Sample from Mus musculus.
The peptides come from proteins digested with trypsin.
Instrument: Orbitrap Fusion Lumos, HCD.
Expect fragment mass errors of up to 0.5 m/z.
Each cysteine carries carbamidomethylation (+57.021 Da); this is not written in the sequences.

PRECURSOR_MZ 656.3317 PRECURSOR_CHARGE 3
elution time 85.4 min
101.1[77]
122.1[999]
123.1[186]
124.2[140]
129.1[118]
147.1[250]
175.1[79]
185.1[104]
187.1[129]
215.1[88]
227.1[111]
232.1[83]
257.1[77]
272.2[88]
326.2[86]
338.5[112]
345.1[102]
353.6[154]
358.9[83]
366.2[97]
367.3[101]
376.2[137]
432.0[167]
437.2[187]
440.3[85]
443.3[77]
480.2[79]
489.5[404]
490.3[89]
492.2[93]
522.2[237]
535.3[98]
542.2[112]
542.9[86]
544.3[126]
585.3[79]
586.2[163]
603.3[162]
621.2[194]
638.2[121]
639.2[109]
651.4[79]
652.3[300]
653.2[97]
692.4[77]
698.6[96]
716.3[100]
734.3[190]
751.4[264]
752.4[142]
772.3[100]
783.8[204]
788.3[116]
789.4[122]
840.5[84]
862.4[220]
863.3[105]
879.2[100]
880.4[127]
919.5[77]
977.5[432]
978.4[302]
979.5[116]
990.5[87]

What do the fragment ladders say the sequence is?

A neutral mass of 1965.973 Da follows from the precursor at m/z 656.3317 with charge 3+.

y ladder (C-terminus first), start = water + proton (19.018):
y1 175.1: +156.1 = R
y2 232.1: +57.0 = G
y3 345.1: +113.0 = L/I
y4 492.2: +147.1 = F
y5 652.3: +160.1 = C(+57.02)
y6 751.4: +99.1 = V
y7 880.4: +129.0 = E
y8 977.5: +97.1 = P
Whole peptide (MH+) minus the last y ion: 989.5 = an unresolved gap

b ions, from the N-terminus, starting at a proton (1.007):
b? 366.2: +365.2 = an unresolved gap
b? 437.2: +71.0 = A
b? 621.2: +184.0 = a gap that fits A + L/I, or P + S (order open)
b? 734.3: +113.1 = L/I
b? 862.4: +128.1 = K/Q
b? 990.5: +128.1 = K/Q

Combined: [365.2 Da]A[184.0 Da]L(K/Q)(K/Q)PEVCFLGR. These steps give only the mass of each gap. L stands for leucine or isoleucine, which have the same mass.

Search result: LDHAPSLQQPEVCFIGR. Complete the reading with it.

LDH accounts for the 365.2 gap (calc. 365.170).
PS accounts for the 184.0 gap (calc. 184.085).
The peptide's calculated mass is 1965.973 Da.

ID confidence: firm
Peak assignments:
- y_8, 977.5
- y_8++, 489.5
- y_8 isotope, 978.4
- y_5, 652.3
- y_6, 751.4
- b_8, 862.4
- b_6, 621.2
- b_7, 734.3
- b_4, 437.2
- y_6 isotope, 752.4
- y_6++, 376.2
- y_7, 880.4
- b_10++ or y_9-H2O++, 544.3
- y_3, 345.1
- b_7-H2O, 716.3
- b_10-H2O++, 535.3
- b_3, 366.2
- y_5 isotope, 653.2
- y_4, 492.2
- y_2-NH3, 215.1
- b_9, 990.5
- y_2, 232.1
- y_8-H2O++, 480.2
- y_1, 175.1